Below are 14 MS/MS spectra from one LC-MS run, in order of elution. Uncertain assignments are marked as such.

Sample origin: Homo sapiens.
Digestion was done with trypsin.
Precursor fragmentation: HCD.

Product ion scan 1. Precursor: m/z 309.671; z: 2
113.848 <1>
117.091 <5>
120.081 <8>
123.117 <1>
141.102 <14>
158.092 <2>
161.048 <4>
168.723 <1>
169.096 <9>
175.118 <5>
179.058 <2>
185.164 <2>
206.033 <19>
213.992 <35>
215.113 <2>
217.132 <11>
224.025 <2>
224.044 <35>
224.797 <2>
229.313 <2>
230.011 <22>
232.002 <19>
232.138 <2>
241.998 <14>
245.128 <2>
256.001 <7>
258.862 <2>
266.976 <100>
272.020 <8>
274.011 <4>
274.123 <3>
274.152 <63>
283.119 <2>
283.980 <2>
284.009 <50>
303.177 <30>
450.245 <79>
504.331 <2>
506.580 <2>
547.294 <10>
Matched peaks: y1 +R (175.12), y2 +G (232.14), y3 +A (303.18), y4 +F (450.25), y5 +P (547.29), y5^2+ (274.15), b2 +AP (169.10), y1-NH3 (158.09), y2-NH3 (215.11), a2 (141.10), immonium F (120.08)
Likeliest peptide: APFAGR
Certainty: 99%
PTMs: none
Formula: C28H43N9O7
Explained intensity: 38%
Protein: Exosome complex component MTR3 (EXOSC6, Q5RKV6)
Organism: Homo sapiens

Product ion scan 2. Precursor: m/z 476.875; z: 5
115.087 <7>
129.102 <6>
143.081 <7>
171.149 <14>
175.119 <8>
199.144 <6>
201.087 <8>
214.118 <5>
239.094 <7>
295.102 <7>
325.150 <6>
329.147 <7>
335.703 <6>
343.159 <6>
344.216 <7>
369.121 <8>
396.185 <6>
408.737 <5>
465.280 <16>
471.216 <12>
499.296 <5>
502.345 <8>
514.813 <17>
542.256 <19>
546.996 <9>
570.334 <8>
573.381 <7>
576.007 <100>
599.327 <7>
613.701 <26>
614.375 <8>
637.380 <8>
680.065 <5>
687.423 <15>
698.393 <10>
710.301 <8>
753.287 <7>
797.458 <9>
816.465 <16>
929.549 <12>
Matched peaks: y1 +R (175.12), y4 +AKK (502.35), y5 +A (573.38), y6 +N (687.42), y6^2+ (344.22), y7 +E (816.47), y7^2+ (408.74), y8 +L (929.55), y8^2+ (465.28), y9^2+ +V (514.81), y14^3+ (547.00), y15^3+ +S (576.01), y16^3+ +I (613.70), y17^3+ +A (637.38), y18^3+ +Q (680.07), b2 +AA (143.08), b3 +A (214.12), b4 +E (343.16), b5 +Q (471.22), b6 +A (542.26), y6-NH3^2+ (335.70), b4-H2O (325.15), a2 (115.09), int VV-CO (171.15), int VV (199.14), int AE (201.09), int AEQ (329.15)
Likeliest peptide: AAAEQAISVRQQVVLENAAKKR
Certainty: 99%
PTMs: none
Formula: C101H178N34O32
Explained intensity: 79%
Protein: Exosome complex component 10 (EXOSC10, Q01780)
Organism: Homo sapiens

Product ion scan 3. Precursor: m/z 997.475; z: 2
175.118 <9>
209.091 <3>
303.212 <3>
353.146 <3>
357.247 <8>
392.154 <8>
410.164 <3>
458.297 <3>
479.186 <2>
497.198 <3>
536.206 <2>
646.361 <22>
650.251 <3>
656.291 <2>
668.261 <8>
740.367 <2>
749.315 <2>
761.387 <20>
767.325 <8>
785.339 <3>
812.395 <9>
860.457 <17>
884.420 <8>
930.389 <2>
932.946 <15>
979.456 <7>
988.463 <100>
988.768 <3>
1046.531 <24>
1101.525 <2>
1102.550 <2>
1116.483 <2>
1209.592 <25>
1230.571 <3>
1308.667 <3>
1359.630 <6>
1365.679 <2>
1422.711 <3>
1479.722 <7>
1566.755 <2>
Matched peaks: y1 +R (175.12), y2 +K (303.21), y5 +SQQ (646.36), y6 +D (761.39), y7 +V (860.46), y8 +W (1046.53), y9 +Y (1209.59), y10 +V (1308.67), y11 +G (1365.68), y12 +G (1422.71), y13 +G (1479.72), y13^2+ (740.37), y14 +S (1566.76), y15^2+ +G (812.40), y17^2+ +GS (884.42), y18^2+ +P (932.95), b10 (785.34), b2-H2O (209.09), b4-H2O (353.15), b5-H2O (410.16), b6-H2O (497.20), b9-H2O (668.26), b10-H2O (767.33), b11-H2O (930.39), p-H2O^2+ (988.46)
Likeliest peptide: EPGSGSGGGVYWVDSQQKR
Certainty: 99%
PTMs: none
Formula: C85H128N26O30
Explained intensity: 85%
Protein: Exosome complex component RRP40 (EXOSC3, Q9NQT5)
Organism: Homo sapiens

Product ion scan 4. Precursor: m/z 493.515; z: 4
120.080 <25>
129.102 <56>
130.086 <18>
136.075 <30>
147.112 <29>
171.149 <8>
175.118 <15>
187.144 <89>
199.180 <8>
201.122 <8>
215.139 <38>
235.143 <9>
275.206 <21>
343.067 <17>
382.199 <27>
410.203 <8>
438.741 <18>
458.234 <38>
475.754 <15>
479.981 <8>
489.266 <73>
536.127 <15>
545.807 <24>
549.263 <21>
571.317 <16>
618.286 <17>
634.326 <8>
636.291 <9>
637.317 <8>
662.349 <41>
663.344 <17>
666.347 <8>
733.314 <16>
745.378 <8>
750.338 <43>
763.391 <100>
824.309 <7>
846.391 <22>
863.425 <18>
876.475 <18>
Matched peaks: y1 +K (147.11), y2 +K (275.21), y6 (662.35), y7 +T (763.39), y7^2+ (382.20), y8 +I (876.48), y8^2+ (438.74), y9^2+ +T (489.27), y10^2+ +L (545.81), y1-H2O (129.10), y1-NH3 (130.09), y7-H2O (745.38), b5-H2O (549.26), b6-H2O (636.29), b7-H2O (750.34), b8-H2O (863.43), int LT-CO (187.14), int LT (215.14)
Likeliest peptide: EPKPDSNLLTITSGQDKK
Certainty: 90%
PTMs: none
Formula: C84H143N23O31
Explained intensity: 67%
Protein: Protein AF-9 (MLLT3, P42568)
Organism: Homo sapiens

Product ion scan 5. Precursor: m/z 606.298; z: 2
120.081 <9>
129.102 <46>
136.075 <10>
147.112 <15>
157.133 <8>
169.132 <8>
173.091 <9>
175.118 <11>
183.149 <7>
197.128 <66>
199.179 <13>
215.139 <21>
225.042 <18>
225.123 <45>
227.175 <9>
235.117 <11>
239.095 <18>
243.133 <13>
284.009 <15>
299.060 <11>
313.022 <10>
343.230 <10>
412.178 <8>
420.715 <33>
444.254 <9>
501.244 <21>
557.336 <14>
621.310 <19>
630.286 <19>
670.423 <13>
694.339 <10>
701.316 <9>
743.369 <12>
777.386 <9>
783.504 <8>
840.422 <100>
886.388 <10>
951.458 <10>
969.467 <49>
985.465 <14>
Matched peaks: y1 +R (175.12), y3 +YY (501.24), y4 +E (630.29), y5 +L (743.37), y6 +P (840.42), y6^2+ (420.72), y7 +E (969.47), b2 +[+42.0106]-TV (243.13), y7-H2O (951.46), b2-H2O (225.12), a2 (215.14), immonium Y (136.08)
Likeliest peptide: [+42.0106]-TVEPLEYYR
Certainty: 99%
PTMs: acetylation on the N-terminus
Formula: C56H82N12O18
Explained intensity: 46%
Protein: Exosome complex component RRP43 (EXOSC8, Q96B26)
Organism: Homo sapiens

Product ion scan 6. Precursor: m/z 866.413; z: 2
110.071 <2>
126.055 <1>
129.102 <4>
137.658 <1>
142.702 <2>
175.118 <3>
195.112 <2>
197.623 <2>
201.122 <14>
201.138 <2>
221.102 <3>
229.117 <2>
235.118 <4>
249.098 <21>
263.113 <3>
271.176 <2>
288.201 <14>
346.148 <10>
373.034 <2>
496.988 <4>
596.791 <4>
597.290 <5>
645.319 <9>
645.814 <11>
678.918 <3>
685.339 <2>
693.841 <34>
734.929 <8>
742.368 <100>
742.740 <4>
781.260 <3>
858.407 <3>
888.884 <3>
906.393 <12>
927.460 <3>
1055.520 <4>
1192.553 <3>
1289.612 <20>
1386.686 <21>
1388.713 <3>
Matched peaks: y1 +R (175.12), y2 +L (288.20), y7 (927.46), y8 +Q (1055.52), y9 +H (1192.55), y9^2+ (596.79), y10 +P (1289.61), y10^2+ (645.32), y11 +P (1386.69), y11^2+ (693.84), y12^2+ +P (742.37), b2 +[-17.0265]-QH (249.10), b3 +P (346.15), y2-NH3 (271.18), y11-NH3^2+ (685.34), a2 (221.10), int PP (195.11), int HP (235.12), immonium H (110.07), y9^2+ M+1 (597.29)
Likeliest peptide: [-17.0265]-QHPPPHQEFFSELR
Certainty: 99%
PTMs: cyclisation to pyroglutamate on the N-terminus
Formula: C80H110N22O22
Explained intensity: 76%
Protein: DIS3-like exonuclease 1 (DIS3L, Q8TF46)
Organism: Homo sapiens

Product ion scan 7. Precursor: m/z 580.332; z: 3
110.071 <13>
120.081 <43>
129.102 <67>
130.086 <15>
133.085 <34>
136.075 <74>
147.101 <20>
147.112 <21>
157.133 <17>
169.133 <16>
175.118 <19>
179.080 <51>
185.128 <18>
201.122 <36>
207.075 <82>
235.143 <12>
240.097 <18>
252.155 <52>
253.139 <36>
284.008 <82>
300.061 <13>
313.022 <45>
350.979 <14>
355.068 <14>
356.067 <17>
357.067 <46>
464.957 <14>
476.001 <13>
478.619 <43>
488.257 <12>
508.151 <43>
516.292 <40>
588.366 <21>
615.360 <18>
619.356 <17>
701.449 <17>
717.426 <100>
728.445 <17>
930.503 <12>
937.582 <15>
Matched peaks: y1 +K (147.11), y6 (588.37), y7 +I (701.45), y9 +HV (937.58), y12^2+ +KGD (619.36), y14^2+ +PV (717.43), y14^3+ (478.62), b1 +[+43.0058]-Y (207.08), y1-H2O (129.10), y1-NH3 (130.09), y2-NH3 (201.12), a1 (179.08), immonium H (110.07), immonium Y (136.08)
Likeliest peptide: [+43.0058]-YVPVKGDHVIGIVTAK
Certainty: 90%
PTMs: carbamylation on the N-terminus
Formula: C80H131N21O22
Explained intensity: 46%
Protein: Exosome complex component RRP40 (EXOSC3, Q9NQT5)
Organism: Homo sapiens

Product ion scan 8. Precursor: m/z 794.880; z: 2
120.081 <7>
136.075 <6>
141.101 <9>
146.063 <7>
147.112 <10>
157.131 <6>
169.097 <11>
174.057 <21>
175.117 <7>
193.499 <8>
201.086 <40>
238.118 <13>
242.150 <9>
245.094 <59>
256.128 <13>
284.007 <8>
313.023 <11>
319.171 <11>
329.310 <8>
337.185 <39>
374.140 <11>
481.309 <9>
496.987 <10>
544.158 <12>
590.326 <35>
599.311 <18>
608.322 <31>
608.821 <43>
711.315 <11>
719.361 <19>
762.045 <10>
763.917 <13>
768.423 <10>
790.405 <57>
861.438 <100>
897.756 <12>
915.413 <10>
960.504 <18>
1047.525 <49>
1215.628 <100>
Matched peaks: y1 +R (175.12), y3 +GS (319.17), y6 +SLA (590.33), y7 +E (719.36), y8 +A (790.41), y9 +A (861.44), y10 +V (960.50), y11 +S (1047.53), y13 +PA (1215.63), y13^2+ (608.32), b1 +[+42.0106]-M (174.06), b2 +A (245.09), b3 +E (374.14), y13-H2O^2+ (599.31), a1 (146.06), int PA-CO (141.10), int PA (169.10), int AE (201.09), int PAS-H2O (238.12), int VAA (242.15), int PAS (256.13), y13^2+ M+1 (608.82)
Likeliest peptide: [+42.0106]-MAEPASVAAESLAGSR
Certainty: 90%
PTMs: acetylation on the N-terminus
Formula: C65H109N19O25S
Explained intensity: 77%
Protein: Exosome complex component RRP40 (EXOSC3, Q9NQT5)
Organism: Homo sapiens

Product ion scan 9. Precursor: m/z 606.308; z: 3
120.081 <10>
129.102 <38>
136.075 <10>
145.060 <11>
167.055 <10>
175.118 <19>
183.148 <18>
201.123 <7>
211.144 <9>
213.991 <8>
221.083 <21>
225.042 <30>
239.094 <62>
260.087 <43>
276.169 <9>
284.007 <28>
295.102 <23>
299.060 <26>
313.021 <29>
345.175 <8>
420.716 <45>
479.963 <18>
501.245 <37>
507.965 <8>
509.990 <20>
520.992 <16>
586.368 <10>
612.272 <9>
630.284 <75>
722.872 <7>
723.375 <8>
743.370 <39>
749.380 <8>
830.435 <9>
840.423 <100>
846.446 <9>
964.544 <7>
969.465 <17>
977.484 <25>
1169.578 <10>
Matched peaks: y1 +R (175.12), y3 +YY (501.25), y4 +E (630.28), y5 +L (743.37), y6 +P (840.42), y6^2+ (420.72), y7 +E (969.47), y9 +TV (1169.58), y11^2+ +FK (722.87), b9 (977.48), y4-H2O (612.27), int PL-CO (183.15), int TV (201.12), int PL (211.14), int FK (276.17), immonium F (120.08), immonium Y (136.08), y11^2+ M+1 (723.38)
Likeliest peptide: [+42.0106]-MAAGFKTVEPLEYYR
Certainty: 90%
PTMs: acetylation on the N-terminus
Formula: C84H125N19O24S
Explained intensity: 51%
Protein: Exosome complex component RRP43 (EXOSC8, Q96B26)
Organism: Homo sapiens

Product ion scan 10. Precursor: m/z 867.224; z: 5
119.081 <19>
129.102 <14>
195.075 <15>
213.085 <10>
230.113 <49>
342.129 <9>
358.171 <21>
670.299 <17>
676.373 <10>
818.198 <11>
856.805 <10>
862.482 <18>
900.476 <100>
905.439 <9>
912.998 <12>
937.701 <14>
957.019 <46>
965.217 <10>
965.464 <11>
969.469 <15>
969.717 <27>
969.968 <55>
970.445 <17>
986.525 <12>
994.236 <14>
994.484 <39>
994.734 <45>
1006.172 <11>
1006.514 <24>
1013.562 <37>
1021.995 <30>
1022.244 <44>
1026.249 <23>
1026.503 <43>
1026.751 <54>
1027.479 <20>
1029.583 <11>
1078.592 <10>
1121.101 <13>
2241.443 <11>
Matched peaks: y5 (676.37), y8 +KPQ (1029.58), y15^2+ (862.48), y16^2+ +T (913.00), y17^2+ +F (986.53), y25^3+ (1006.17), b2 +TQ (230.11), b3 +Q (358.17), b2-NH3 (213.09), y25^3+ M+1 (1006.51)
Likeliest peptide: TQQVEQDMFAHPYQYELNHFTPADAVLQKPQPQLYR as its M+1 isotope
Certainty: 55%
Runners-up: another sequence or form (prob. 45%)

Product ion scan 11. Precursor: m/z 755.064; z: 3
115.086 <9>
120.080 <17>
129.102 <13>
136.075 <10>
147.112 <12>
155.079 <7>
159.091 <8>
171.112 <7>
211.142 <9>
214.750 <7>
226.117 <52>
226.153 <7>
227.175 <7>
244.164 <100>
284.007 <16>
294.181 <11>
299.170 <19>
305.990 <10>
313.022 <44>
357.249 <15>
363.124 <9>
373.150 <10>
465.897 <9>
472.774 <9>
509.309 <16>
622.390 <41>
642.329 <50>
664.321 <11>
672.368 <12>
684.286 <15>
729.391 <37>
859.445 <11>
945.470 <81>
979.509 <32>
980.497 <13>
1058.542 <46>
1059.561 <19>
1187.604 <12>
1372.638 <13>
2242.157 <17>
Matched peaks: y1 +K (147.11), y2 +P (244.16), y3 +I (357.25), y5 +WE (672.37), y6 +G (729.39), y8 +SE (945.47), y9 +L (1058.54), y11^2+ +PQ (642.33), b2 +LG (171.11), b3 +Q (299.17), b5 +PL (509.31), b6 +L (622.39), b9 +NEN (979.51), y1-H2O (129.10), y2-H2O (226.15), b11-NH3 (1187.60), int PL (211.14), int QP (226.12), int LL (227.18), int EGW (373.15), immonium W (159.09)
Likeliest peptide: LGQPLLNENPQLSEGWEIPK as its M+1 isotope
Certainty: 90%
PTMs: none
Formula: C102H160N26O32
Explained intensity: 69%
Protein: Zinc finger CCHC domain-containing protein 8 (ZCCHC8, Q6NZY4)
Organism: Homo sapiens

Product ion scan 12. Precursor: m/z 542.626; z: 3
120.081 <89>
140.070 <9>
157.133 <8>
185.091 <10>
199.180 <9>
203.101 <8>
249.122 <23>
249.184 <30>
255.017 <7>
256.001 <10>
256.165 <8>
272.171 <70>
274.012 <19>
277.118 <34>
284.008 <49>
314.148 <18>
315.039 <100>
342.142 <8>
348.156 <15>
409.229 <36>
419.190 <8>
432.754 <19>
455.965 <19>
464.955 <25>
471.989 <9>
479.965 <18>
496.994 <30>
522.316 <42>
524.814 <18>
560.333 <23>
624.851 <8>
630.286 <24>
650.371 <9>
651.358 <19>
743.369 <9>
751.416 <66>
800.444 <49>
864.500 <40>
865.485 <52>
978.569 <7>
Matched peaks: y2 +PR (272.17), y3 +H (409.23), y4 +L (522.32), y5 +Q (650.37), y6 +T (751.42), y7 +L (864.50), y7^2+ (432.75), y9^2+ +AI (524.81), y10^2+ +A (560.33), y11^2+ +E (624.85), b6-H2O (630.29), b7-H2O (743.37), int TF (249.12), int AAI (256.17), int FE (277.12), int FEA (348.16), int FEAA (419.19), immonium F (120.08)
Likeliest peptide: QTFEAAILTQLHPR as its M+1 isotope
Certainty: 50%
Runners-up: Q[+0.9840]TFEAAILTQLHPR (prob. 40%)
The extra dalton could be deamidation or an isotope peak.
Protein: Exosome complex component RRP41 (EXOSC4, Q9NPD3)
Organism: Homo sapiens

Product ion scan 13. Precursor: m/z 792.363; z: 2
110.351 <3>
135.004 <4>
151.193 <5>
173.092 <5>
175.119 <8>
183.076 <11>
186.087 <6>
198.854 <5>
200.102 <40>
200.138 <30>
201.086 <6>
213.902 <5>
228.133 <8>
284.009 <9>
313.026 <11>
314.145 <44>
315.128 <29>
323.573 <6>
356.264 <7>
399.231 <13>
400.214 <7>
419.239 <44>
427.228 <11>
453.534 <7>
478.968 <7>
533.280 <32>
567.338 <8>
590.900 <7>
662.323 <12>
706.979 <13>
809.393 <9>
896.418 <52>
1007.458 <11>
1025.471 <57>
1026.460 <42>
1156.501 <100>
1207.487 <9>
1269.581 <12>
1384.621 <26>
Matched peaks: y1 +R (175.12), y3 +PF (419.24), y4 +N (533.28), y5 +E (662.32), y6 +F (809.39), y7 +S (896.42), y8 +E (1025.47), y9 +M (1156.50), y10 +I (1269.58), y11 +N[+0.9840] (1384.62), b2 +AQ (200.10), b3 +N[+0.9840] (315.13), y8-H2O (1007.46), b2-NH3 (183.08)
Likeliest peptide: AQN[+0.9840]IMESFENPFR
Certainty: 80%
Runners-up: AQNIMESFENPFR as its M+1 isotope (prob. 20%)
Protein: Exosome complex component 10 (EXOSC10, Q01780)
Organism: Homo sapiens

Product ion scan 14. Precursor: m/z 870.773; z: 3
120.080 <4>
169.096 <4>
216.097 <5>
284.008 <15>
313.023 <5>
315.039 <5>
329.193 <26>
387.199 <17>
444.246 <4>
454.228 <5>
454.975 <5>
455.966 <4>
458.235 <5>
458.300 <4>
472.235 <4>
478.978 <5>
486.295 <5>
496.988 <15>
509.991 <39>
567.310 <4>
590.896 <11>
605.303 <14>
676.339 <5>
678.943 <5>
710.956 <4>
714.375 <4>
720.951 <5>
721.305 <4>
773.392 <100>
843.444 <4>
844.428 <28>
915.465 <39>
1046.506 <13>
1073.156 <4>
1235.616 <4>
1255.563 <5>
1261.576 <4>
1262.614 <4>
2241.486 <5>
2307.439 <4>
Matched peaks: y3 +PGR (329.19), y4 +E (458.24), y5 +F (605.30), y6 +A (676.34), y7 +P (773.39), y7^2+ (387.20), y8 +A (844.43), y9 +A (915.47), y10 +M (1046.51), b5 (472.24), b11 (1235.62), b5-H2O (454.23), b6-H2O (567.31), b7-H2O (714.38), a5 (444.25), int AP (169.10), int SQ (216.10), immonium F (120.08)
Likeliest peptide: ATEGILFFNLELSQMAAPAFEPGR as its M+1 isotope
Certainty: 90%
PTMs: none
Formula: C119H181N29O35S
Explained intensity: 64%
Protein: Exosome complex component RRP45 (EXOSC9, Q06265)
Organism: Homo sapiens